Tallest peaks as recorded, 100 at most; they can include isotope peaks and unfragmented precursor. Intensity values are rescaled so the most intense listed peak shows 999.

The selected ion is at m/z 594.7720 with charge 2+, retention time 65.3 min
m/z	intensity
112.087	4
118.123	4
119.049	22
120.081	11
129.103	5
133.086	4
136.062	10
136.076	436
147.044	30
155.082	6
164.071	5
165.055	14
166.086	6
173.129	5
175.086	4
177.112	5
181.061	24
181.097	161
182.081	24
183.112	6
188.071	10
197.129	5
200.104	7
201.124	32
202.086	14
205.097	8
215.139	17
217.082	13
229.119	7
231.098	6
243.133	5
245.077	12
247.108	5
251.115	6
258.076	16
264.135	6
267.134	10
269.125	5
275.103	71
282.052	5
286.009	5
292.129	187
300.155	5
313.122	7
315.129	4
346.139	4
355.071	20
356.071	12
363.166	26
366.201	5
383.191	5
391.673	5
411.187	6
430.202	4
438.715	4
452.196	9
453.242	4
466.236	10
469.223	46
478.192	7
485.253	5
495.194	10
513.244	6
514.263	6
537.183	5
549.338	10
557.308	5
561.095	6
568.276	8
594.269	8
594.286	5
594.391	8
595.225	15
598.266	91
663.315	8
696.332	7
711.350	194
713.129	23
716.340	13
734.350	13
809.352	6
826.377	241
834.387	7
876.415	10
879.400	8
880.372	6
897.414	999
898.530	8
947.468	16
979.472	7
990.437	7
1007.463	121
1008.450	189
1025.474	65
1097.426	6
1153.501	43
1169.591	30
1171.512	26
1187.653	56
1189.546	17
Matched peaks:
m/z 182.081: y(1) +Y
m/z 313.122: y(2) +M
m/z 469.223: y(3) +R
m/z 598.266: y(4) +E
m/z 711.350: y(5) +I
m/z 826.377: y(6) +D
m/z 897.414: y(7) +A
m/z 1025.474: y(8) +Q
m/z 513.244: y(8) 2+
m/z 292.129: b(2) +YQ
m/z 363.166: b(3) +A
m/z 478.192: b(4) +D
m/z 876.415: b(7) +IER
m/z 438.715: b(7) 2+
m/z 1007.463: b(8) +M
m/z 164.071: y(1)-H2O
m/z 452.196: y(3)-NH3
m/z 809.352: y(6)-NH3
m/z 879.400: y(7)-H2O
m/z 1008.450: y(8)-NH3
m/z 275.103: b(2)-NH3
m/z 346.139: b(3)-NH3
m/z 430.202: b(7)-NH3 2+
m/z 990.437: b(8)-NH3
m/z 264.135: a(2)
m/z 979.472: a(8)
m/z 200.104: QA internal
m/z 201.124: DI-CO internal
m/z 215.139: IE-CO internal
m/z 229.119: DI internal
m/z 243.133: IE internal
m/z 300.155: ADI internal
m/z 315.129: QAD internal
m/z 514.263: DIER internal
m/z 112.087: immonium R-NH3
m/z 136.076: immonium Y
Peptide candidates:
  YQADIERMY - almost certain
Chemical formula: C52H77N13O17S
Calculated mass: 1187.5281 Da
Precursor error: +1.1 ppm
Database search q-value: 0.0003
Protein: Fatty acid CoA ligase Acsl3 (ACSL3, O95573)
Location: 709-717
Protein's organism: Homo sapiens
Precursor neutral mass: 1187.529 Da
Residues the ladder does not order: none

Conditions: The sample originates from Homo sapiens. Sample details: material: primary tumor tissue (large intestine); clinical group: colorectal adenocarcinoma; extract: HLA class I peptides (W6/32 immunoprecipitation). Data were acquired on peptides that had not been treated with a protease. Which instrument? Orbitrap Ascend.